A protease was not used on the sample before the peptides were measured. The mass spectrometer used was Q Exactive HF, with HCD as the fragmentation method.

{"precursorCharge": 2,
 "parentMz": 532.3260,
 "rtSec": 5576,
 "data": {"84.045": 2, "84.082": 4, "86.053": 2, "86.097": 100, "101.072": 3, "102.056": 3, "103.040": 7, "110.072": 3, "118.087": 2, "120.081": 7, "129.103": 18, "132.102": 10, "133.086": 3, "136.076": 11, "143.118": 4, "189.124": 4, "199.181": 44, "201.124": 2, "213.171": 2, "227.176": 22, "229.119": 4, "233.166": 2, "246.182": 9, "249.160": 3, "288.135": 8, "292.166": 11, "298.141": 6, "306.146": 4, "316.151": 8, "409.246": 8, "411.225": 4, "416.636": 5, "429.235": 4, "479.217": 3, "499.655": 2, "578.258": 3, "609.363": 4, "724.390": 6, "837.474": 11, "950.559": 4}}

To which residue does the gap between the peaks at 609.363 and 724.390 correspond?
The gap is 115.027, which matches aspartate (D), residue mass 115.027.

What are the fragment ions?
84.082 [Imm-K-NH3] | 86.097 [Imm-L/I] | 118.087 [y(1)] | 136.076 [Imm-Y] | 199.181 [a(2)] | 201.124 [int SI] | 227.176 [b(2)] | 229.119 [int ID] | 246.182 [y(2)] | 292.166 [int YK] | 298.141 [int IDS-H2O] | 316.151 [int IDS] | 409.246 [y(3)] | 429.235 [int LIDS] | 479.217 [int DSIY] | 609.363 [y(5)] | 724.390 [y(6)] | 837.474 [y(7)] | 950.559 [y(8)]

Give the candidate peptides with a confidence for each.
ILIDSIYKV
Est. probability: 0.99